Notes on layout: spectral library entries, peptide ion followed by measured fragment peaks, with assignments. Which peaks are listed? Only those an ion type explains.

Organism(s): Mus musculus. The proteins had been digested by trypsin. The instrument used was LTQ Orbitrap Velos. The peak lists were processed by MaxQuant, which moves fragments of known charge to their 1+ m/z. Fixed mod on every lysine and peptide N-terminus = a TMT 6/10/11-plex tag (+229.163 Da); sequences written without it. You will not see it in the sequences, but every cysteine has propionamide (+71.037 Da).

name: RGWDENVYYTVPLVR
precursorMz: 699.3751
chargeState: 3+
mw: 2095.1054
masses: [136.08,175.12,211.14,242.67,257.16,467.30,484.33,583.39,684.44,706.85,744.40,797.89,806.91,847.51,873.44,970.47,987.49,1010.57,1058.56,1086.55,1249.62,1352.74,1495.73,1513.73,2096.12]
heights: [328,158,43,71,44,47,378,197,422,137,230,46,59,581,81,60,576,544,423,373,306,56,82,92,1000]
assignment: ["immonium Y","y1","PL internal","y4++","y2-NH3","y4-NH3","y4","y5","y6","b9++","b4","b11-H2O++","b11++","y7","b5","b6-NH3","b6","y8","a7","b7","b8","y11","b10-H2O","b10","p"]
Reliability: very strong, 99%

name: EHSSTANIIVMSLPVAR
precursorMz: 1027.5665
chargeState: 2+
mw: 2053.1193
masses: [110.07,175.12,229.13,230.17,268.17,331.22,359.21,425.25,442.28,468.28,496.28,535.28,583.31,591.83,642.40,670.34,771.40,773.44,848.45,872.50,956.47,985.58,1018.58,1069.54,1182.64,1283.77,1471.83,1558.88,1695.92,1880.03,2054.15]
heights: [73,153,31,190,36,128,278,76,99,71,159,181,114,63,38,40,50,79,30,71,170,90,70,58,41,60,111,236,127,33,1000]
assignment: ["immonium H","y1","y2-NH3","intact tag","PVA internal","a1","b1","y4-NH3","y4","a2","b2","b8++","b3","b9++","y6","b4","b5","y7","y16++","y8","b7","y9","p-H2O++","b8","b9","y12","y14","y15","y16","b16","p"]
Reliability: very strong, 99%

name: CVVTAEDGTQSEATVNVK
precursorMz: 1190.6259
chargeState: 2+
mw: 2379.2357
masses: [230.17,376.28,404.22,475.30,503.29,589.39,602.36,703.41,774.45,789.52,860.53,903.47,1018.51,1076.62,1182.13,1362.74,2380.27]
heights: [670,403,602,231,693,532,867,548,211,237,280,337,346,178,256,358,1000]
assignment: ["intact tag","y1","b1","a2","b2","y3","b3","b4","b5","y5","y6","b6","b7","y8","p-NH3++","y11","p"]
Reliability: very strong, 99%

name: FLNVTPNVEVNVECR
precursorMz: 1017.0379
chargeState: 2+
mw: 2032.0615
masses: [112.09,158.09,175.12,186.12,212.10,214.12,228.13,229.12,230.17,311.17,332.14,343.16,349.17,349.24,377.24,412.22,440.21,442.23,461.18,462.33,478.21,490.32,539.28,576.37,577.28,604.37,653.33,674.29,675.44,691.32,703.43,776.49,786.47,790.39,804.48,919.43,1132.55,1212.56,1229.60,1243.69,1330.64,1429.71,1526.73,1543.75,1656.84,2033.07]
heights: [53,54,224,35,171,84,44,32,1000,119,138,45,449,388,885,39,194,36,31,148,57,426,79,131,45,921,46,92,251,80,444,45,33,298,572,94,49,63,848,60,401,169,67,288,189,361]
assignment: ["immonium R-NH3","y1-NH3","y1","NV-CO internal","PN internal","NV internal","LN internal","VE internal","intact tag","PNV internal","y2-NH3","NVE internal","y2","a1","b1","NVTP internal","PNVE internal","NVEV internal","y3-NH3","a2","y3","b2","PNVEV internal","a3","y4","b3","PNVEVN internal","y5-NH3","a4","y5","b4","a5","b5-H2O","y6","b5","y7","y9","y10-NH3","y10","b9","y11","y12","y13-NH3","y13","y14","p"]
Reliability: very strong, 99%